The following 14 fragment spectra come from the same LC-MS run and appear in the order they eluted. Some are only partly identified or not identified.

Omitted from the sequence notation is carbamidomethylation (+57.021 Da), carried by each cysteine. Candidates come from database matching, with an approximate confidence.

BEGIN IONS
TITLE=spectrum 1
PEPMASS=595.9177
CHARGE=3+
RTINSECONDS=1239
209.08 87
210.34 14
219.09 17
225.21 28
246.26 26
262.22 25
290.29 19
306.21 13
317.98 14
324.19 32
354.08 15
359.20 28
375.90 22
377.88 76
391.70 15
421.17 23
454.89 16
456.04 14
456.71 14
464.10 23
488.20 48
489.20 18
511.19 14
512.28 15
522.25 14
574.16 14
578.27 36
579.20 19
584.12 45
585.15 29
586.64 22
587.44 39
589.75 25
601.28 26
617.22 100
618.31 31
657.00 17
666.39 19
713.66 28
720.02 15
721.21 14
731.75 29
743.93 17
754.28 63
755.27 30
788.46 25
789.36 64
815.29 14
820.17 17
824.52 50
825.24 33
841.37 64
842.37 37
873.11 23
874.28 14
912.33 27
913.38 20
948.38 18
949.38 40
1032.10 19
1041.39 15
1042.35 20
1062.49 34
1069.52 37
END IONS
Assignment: HADMECEASHEELAR with an M+1 precursor 0.99
Observed mass: 1784.731 Da (M+1 peak)
Ions assigned:
* 359.20 = y(3)
* 488.20 = y(4)
* 617.22 = y(5)
* 754.28 = y(6)
* 377.88 = y(6) 2+
* 841.37 = y(7)
* 421.17 = y(7) 2+
* 912.33 = y(8)
* 456.71 = y(8) 2+
* 1041.39 = y(9)
* 601.28 = y(10) 2+
* 731.75 = y(12) 2+
* 824.52 = y(14) 2+
* 209.08 = b(2)
* 324.19 = b(3)
* 584.12 = b(5)
* 873.11 = b(7)
* 713.66 = b(12) 2+
* 512.28 = y(9)-H2O 2+
* 589.75 = prec-H2O 3+
* 489.20 = y(4) M+1
* 618.31 = y(5) M+1
* 755.27 = y(6) M+1
* 842.37 = y(7) M+1
* 874.28 = b(7) M+1
* 913.38 = y(8) M+1

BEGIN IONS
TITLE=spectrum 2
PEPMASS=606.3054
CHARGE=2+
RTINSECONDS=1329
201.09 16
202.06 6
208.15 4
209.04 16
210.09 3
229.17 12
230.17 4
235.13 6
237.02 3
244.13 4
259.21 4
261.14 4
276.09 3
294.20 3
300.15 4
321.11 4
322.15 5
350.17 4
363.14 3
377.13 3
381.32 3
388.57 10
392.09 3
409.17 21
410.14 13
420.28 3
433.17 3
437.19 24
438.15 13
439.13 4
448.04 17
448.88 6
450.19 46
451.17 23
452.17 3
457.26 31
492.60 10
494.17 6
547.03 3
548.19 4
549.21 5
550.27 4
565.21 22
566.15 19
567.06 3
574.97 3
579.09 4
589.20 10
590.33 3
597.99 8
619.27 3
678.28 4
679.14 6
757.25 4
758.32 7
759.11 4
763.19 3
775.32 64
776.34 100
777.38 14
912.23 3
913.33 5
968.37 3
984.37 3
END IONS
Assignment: DIAHPIN[Deamidated]SSTR 0.95
Mass error: +1.7 ppm | Observed mass: 1210.596 Da
Ions assigned:
* 276.09 = y(2)
* 363.14 = y(3)
* 450.19 = y(4)
* 565.21 = y(5)
* 678.28 = y(6)
* 775.32 = y(7)
* 388.57 = y(7) 2+
* 492.60 = y(9) 2+
* 229.17 = b(2)
* 300.15 = b(3)
* 437.19 = b(4)
* 433.17 = y(4)-NH3
* 548.19 = y(5)-NH3
* 757.25 = y(7)-H2O
* 758.32 = y(7)-NH3
* 201.09 = a(2)
* 409.17 = a(4)
* 619.27 = a(6)

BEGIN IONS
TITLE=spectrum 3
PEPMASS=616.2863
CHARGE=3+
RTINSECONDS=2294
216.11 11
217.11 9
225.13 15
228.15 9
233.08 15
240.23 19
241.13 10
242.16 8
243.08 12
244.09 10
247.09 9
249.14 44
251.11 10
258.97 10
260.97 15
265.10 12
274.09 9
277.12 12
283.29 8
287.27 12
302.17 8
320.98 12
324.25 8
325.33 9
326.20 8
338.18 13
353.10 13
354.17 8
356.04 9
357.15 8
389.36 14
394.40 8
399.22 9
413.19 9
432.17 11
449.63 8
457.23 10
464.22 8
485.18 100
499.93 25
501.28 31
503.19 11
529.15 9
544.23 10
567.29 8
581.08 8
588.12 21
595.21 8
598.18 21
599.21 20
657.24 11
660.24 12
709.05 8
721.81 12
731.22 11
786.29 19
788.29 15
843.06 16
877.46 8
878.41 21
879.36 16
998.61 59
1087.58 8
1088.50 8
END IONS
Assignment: MENGDVITAQHWMTGR with an M+1 precursor 0.35 / something else 0.65
Observed mass: 1845.837 Da (M+1 peak)
Ions assigned:
* 464.22 = y(4)
* 394.40 = y(6) 2+
* 1087.58 = y(9)
* 544.23 = y(9) 2+
* 260.97 = b(2)
* 432.17 = b(4)
* 243.08 = b(2)-H2O
* 529.15 = b(5)-H2O

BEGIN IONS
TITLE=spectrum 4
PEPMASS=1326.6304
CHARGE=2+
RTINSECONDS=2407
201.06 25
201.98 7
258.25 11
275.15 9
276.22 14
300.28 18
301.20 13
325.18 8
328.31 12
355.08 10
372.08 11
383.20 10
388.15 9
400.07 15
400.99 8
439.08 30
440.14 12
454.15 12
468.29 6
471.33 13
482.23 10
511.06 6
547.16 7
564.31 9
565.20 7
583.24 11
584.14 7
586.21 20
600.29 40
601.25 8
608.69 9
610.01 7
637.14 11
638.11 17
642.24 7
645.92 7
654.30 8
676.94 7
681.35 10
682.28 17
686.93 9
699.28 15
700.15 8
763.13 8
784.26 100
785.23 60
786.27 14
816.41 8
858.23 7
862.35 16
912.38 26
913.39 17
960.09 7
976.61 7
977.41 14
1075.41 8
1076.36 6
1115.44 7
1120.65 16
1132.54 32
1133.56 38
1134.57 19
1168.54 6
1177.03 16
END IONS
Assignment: AEVNGEVYNGVCNIGYKPTFYEK with an M+1 precursor 0.55 / AEVNGEVYN[Deamidated]GVCNIGYKPTFYEK 0.40
The extra dalton could be deamidation or an isotope peak.
Observed mass: 2651.246 Da (M+1 peak)
Ions assigned under the best match:
* 276.22 = y(2)
* 439.08 = y(3)
* 586.21 = y(4)
* 784.26 = y(6)
* 912.38 = y(7)
* 1075.41 = y(8)
* 201.06 = b(2)
* 300.28 = b(3)
* 471.33 = b(5)
* 600.29 = b(6)
* 699.28 = b(7)
* 862.35 = b(8)
* 976.61 = b(9)
* 454.15 = b(5)-NH3
* 583.24 = b(6)-NH3
* 681.35 = b(7)-H2O
* 682.28 = b(7)-NH3
* 1132.54 = y(9) or b(11)
* 440.14 = y(3) M+1
* 601.25 = b(6) M+1
* 700.15 = b(7) M+1
* 785.23 = y(6) M+1
* 913.39 = y(7) M+1
* 1076.36 = y(8) M+1

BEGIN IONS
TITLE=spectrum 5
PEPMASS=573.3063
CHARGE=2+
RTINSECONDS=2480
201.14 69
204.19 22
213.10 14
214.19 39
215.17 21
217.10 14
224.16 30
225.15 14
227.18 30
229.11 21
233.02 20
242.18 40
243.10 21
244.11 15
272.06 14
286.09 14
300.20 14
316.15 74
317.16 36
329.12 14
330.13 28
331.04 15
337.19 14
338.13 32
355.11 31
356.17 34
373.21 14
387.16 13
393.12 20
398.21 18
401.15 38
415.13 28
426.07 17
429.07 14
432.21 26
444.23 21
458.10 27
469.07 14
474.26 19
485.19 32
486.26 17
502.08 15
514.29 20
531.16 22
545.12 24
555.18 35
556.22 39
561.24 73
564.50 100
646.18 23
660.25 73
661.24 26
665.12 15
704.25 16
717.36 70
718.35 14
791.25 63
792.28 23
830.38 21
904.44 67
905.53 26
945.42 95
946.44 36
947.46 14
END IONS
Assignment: SIDIADVDIGK 0.99
Mass error: +0.4 ppm | Observed mass: 1144.598 Da
Ions assigned:
* 204.19 = y(2)
* 432.21 = y(4)
* 531.16 = y(5)
* 646.18 = y(6)
* 717.36 = y(7)
* 830.38 = y(8)
* 945.42 = y(9)
* 201.14 = b(2)
* 316.15 = b(3)
* 429.07 = b(4)
* 300.20 = y(3)-NH3
* 514.29 = y(5)-NH3
* 564.50 = prec-H2O 2+
* 718.35 = y(7) M+1
* 946.44 = y(9) M+1

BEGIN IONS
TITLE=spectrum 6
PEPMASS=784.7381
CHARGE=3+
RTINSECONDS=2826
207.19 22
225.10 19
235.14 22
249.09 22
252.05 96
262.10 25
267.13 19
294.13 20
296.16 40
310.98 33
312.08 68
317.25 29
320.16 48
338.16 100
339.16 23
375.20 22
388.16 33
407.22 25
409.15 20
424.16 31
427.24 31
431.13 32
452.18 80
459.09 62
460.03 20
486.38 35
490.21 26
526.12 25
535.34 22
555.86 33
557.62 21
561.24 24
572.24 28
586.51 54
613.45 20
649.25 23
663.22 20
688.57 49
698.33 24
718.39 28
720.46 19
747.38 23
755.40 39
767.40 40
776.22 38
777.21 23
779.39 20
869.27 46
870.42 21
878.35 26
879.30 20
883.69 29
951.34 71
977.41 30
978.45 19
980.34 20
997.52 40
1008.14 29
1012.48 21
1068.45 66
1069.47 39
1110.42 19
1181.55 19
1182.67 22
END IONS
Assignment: AEHNPVVMVHGIGGASFNFAGIK 0.99
Mass error: +3.4 ppm | Observed mass: 2351.192 Da
Ions assigned:
* 317.25 = y(3)
* 388.16 = y(4)
* 535.34 = y(5)
* 649.25 = y(6)
* 1068.45 = y(11)
* 1181.55 = y(12)
* 688.57 = y(14) 2+
* 951.34 = y(19) 2+
* 1008.14 = y(20) 2+
* 338.16 = b(3)
* 452.18 = b(4)
* 747.38 = b(7)
* 878.35 = b(8)
* 977.41 = b(9)
* 557.62 = b(10) 2+
* 586.51 = b(11) 2+
* 978.45 = b(9) M+1
* 1069.47 = y(11) M+1

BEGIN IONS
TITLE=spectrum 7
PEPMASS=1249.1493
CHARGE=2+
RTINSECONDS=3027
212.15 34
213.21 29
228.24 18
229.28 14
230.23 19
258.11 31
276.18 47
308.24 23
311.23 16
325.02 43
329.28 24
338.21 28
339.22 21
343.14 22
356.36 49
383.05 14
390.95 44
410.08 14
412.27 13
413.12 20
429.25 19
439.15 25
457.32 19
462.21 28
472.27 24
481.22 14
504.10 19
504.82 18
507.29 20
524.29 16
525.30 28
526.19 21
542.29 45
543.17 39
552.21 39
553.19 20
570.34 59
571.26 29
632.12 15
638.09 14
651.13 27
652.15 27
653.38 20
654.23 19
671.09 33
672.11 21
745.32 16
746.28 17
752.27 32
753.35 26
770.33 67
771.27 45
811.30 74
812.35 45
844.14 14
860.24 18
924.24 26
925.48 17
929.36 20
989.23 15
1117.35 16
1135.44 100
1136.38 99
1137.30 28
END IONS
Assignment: KVQTITVGTGTQFPNICFIDEK with an M+1 precursor 0.98
Observed mass: 2496.284 Da (M+1 peak)
Ions assigned:
* 276.18 = y(2)
* 390.95 = y(3)
* 504.10 = y(4)
* 651.13 = y(5)
* 811.30 = y(6)
* 924.24 = y(7)
* 1135.44 = y(9)
* 228.24 = b(2)
* 356.36 = b(3)
* 457.32 = b(4)
* 570.34 = b(5)
* 671.09 = b(6)
* 770.33 = b(7)
* 338.21 = b(3)-H2O
* 439.15 = b(4)-H2O
* 552.21 = b(5)-H2O
* 752.27 = b(7)-H2O
* 429.25 = a(4)
* 542.29 = a(5)
* 571.26 = b(5) M+1
* 812.35 = y(6) M+1

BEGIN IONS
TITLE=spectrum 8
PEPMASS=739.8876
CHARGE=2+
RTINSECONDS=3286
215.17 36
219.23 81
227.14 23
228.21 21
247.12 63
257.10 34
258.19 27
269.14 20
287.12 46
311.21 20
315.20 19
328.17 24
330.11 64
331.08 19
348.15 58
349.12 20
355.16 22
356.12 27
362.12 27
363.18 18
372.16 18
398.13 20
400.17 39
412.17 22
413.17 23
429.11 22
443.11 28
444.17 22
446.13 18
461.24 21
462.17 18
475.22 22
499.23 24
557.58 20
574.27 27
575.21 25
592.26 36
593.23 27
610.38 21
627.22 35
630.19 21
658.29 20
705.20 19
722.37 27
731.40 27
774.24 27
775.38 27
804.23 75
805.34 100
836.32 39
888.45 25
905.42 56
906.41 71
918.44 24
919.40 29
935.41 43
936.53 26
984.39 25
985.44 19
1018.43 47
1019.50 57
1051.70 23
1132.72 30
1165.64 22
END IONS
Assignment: GTGVNYISLGFLTH 0.50 / something else 0.50
Observed mass: 1477.761 Da
Ions assigned:
* 257.10 = y(2)
* 315.20 = b(4)
* 429.11 = b(5)
* 592.26 = b(6)
* 705.20 = b(7)
* 905.42 = b(9)
* 499.23 = y(4)-H2O
* 412.17 = b(5)-NH3
* 775.38 = b(8)-NH3
* 888.45 = b(9)-NH3
* 287.12 = a(4)
* 574.27 = y(5) or b(6)-H2O
* 774.24 = y(7) or b(8)-H2O

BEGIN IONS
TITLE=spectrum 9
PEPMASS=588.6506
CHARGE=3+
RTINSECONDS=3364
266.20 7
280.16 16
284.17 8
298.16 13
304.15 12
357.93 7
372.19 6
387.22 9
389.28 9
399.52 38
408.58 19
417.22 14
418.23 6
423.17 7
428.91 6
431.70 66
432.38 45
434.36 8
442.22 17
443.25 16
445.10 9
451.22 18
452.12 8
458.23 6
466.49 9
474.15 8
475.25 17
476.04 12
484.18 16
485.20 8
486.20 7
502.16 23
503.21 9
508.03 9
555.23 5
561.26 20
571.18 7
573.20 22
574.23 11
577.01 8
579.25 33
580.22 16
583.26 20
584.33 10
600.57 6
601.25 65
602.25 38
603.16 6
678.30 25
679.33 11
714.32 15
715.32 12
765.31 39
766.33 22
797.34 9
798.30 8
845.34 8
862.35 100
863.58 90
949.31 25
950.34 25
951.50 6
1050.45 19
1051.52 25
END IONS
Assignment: PSLFGVITSPSVQFER 0.99
Mass error: +2.6 ppm | Observed mass: 1762.930 Da
Ions assigned:
* 304.15 = y(2)
* 451.22 = y(3)
* 579.25 = y(4)
* 678.30 = y(5)
* 765.31 = y(6)
* 862.35 = y(7)
* 431.70 = y(7) 2+
* 949.31 = y(8)
* 475.25 = y(8) 2+
* 1050.45 = y(9)
* 298.16 = b(3)
* 445.10 = b(4)
* 502.16 = b(5)
* 601.25 = b(6)
* 714.32 = b(7)
* 561.26 = y(4)-H2O
* 845.34 = y(7)-NH3
* 280.16 = b(3)-H2O
* 484.18 = b(5)-H2O
* 417.22 = a(4)
* 474.15 = a(5)
* 503.21 = b(5) M+1
* 580.22 = y(4) M+1
* 679.33 = y(5) M+1
* 766.33 = y(6) M+1

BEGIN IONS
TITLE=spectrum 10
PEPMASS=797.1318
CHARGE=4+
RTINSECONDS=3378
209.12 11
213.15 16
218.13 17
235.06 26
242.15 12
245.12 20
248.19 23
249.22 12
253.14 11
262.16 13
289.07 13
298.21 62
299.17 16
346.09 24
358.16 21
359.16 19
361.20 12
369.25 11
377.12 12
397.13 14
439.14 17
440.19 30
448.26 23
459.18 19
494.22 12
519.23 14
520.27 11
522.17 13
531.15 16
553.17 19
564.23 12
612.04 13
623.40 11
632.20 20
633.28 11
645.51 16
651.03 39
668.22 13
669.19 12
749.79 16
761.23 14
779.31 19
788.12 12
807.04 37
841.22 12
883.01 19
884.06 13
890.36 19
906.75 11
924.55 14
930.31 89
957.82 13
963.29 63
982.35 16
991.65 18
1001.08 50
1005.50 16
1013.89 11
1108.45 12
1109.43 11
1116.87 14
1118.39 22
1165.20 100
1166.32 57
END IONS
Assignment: AHLFQLMDEHLYLSAGSEDGYFELDGVK with an M+1 precursor 0.40 / something else 0.60
Observed mass: 3184.498 Da (M+1 peak)
Ions assigned:
* 531.15 = y(5)
* 982.35 = y(18) 2+
* 209.12 = b(2)
* 612.04 = b(10) 2+
* 957.82 = b(17) 2+

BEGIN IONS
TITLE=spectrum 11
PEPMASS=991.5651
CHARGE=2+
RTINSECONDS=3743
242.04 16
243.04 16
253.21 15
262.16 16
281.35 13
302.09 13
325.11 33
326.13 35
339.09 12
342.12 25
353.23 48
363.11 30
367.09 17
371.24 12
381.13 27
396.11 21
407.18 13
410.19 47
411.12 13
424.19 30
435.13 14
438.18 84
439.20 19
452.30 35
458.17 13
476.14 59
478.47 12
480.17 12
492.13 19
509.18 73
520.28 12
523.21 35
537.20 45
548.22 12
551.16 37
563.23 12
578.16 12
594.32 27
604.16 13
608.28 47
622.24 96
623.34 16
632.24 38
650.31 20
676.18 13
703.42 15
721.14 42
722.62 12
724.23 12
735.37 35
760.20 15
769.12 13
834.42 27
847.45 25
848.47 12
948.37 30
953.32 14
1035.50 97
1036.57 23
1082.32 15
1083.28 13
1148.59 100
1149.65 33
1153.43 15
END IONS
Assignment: VLN[Ammonia-loss]GLGIAIISTSQGVLTDK 0.70 / something else 0.30
Observed mass: 1981.116 Da
Ions assigned:
* 262.16 = y(2)
* 363.11 = y(3)
* 476.14 = y(4)
* 632.24 = y(6)
* 760.20 = y(7)
* 847.45 = y(8)
* 948.37 = y(9)
* 1035.50 = y(10)
* 1148.59 = y(11)
* 367.09 = b(4)
* 480.17 = b(5)
* 537.20 = b(6)
* 650.31 = b(7)
* 834.42 = b(9)
* 458.17 = y(4)-H2O
* 520.28 = b(6)-NH3
* 703.42 = b(8)-H2O
* 339.09 = a(4)
* 509.18 = a(6) or y(10)-H2O 2+
* 848.47 = y(8) M+1
* 1036.57 = y(10) M+1
* 1149.65 = y(11) M+1

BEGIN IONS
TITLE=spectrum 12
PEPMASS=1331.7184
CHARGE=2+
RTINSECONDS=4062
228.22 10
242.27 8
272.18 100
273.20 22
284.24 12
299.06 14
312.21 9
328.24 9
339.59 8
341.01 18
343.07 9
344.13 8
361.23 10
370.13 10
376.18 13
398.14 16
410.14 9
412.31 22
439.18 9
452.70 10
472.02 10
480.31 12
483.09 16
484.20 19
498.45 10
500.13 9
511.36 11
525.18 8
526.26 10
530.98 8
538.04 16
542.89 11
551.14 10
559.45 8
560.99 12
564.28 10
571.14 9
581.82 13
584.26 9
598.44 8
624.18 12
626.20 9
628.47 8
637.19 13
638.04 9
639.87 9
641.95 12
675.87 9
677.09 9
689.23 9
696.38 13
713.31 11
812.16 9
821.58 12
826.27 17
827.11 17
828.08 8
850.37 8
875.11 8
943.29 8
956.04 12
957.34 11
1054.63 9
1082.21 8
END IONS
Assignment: VAIAGVLAMDPEVLVLDEPTAGLDPR with an M+1 precursor 0.70 / something else 0.30
Observed mass: 2661.422 Da (M+1 peak)
Ions assigned:
* 272.18 = y(2)
* 628.47 = y(6)
* 284.24 = b(3)
* 412.31 = b(5)
* 511.36 = b(6)
* 370.13 = y(3)-NH3

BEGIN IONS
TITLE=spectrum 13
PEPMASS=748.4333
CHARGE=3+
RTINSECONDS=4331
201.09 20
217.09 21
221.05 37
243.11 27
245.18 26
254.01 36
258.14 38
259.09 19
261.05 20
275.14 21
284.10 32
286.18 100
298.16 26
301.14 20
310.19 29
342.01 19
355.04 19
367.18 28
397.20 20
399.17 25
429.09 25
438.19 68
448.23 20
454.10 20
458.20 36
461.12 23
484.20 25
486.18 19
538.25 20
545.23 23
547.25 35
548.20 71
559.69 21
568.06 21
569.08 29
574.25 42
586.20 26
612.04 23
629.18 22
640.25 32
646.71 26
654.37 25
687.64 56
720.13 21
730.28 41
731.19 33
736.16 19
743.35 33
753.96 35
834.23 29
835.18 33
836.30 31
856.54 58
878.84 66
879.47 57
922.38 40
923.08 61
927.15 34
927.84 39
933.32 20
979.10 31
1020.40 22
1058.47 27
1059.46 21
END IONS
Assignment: DGLLSPGVLVAAAELGIKDIYK with an M+1 precursor 0.85 / something else 0.15
Observed mass: 2242.278 Da (M+1 peak)
Ions assigned:
* 310.19 = y(2)
* 538.25 = y(4)
* 878.84 = y(17) 2+
* 922.38 = y(18) 2+
* 979.10 = y(19) 2+
* 286.18 = b(3)
* 399.17 = b(4)
* 486.18 = b(5)
* 640.25 = b(7)
* 547.25 = b(12) 2+
* 258.14 = a(3)

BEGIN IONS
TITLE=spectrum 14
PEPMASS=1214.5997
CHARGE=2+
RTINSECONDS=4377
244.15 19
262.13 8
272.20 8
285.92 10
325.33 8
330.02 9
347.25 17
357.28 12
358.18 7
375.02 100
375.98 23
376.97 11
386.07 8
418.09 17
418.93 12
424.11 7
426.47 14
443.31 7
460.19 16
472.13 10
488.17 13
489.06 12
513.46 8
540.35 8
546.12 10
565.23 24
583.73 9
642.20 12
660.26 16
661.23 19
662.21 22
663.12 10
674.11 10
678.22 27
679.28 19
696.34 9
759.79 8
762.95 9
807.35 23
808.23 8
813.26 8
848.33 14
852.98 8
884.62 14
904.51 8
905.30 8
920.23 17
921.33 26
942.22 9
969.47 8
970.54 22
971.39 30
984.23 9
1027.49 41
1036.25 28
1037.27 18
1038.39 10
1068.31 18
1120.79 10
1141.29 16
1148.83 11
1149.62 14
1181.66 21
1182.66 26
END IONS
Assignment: MGWLGDFNDPINFLELFRDK with an M+1 precursor 0.98
Observed mass: 2427.185 Da (M+1 peak)
Ions assigned:
* 262.13 = y(2)
* 418.09 = y(3)
* 565.23 = y(4)
* 678.22 = y(5)
* 1181.66 = y(9)
* 696.34 = y(11) 2+
* 884.62 = y(14) 2+
* 970.54 = y(16) 2+
* 1027.49 = y(17) 2+
* 375.02 = b(3)
* 488.17 = b(4)
* 660.26 = b(6)
* 921.33 = b(8)
* 1036.25 = b(9)
* 244.15 = y(2)-H2O
* 661.23 = y(5)-NH3
* 642.20 = b(6)-H2O
* 460.19 = a(4)
* 807.35 = y(6) or b(7)
* 375.98 = b(3) M+1
* 1037.27 = b(9) M+1

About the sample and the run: This sample is of Bacillus subtilis subsp. subtilis NCIB 3610 = ATCC 6051 = DSM 10 origin. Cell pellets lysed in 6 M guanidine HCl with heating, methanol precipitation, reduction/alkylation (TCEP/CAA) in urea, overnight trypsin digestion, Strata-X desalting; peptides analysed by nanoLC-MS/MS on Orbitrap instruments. Conditions of this sample: strain: NCIB 3610; material: pellicle biofilm cells; time: 28 h. Protein digestion was performed with trypsin. The technique used to fragment the peptides was HCD. MS2 resolution: low (0.5 m/z tolerance).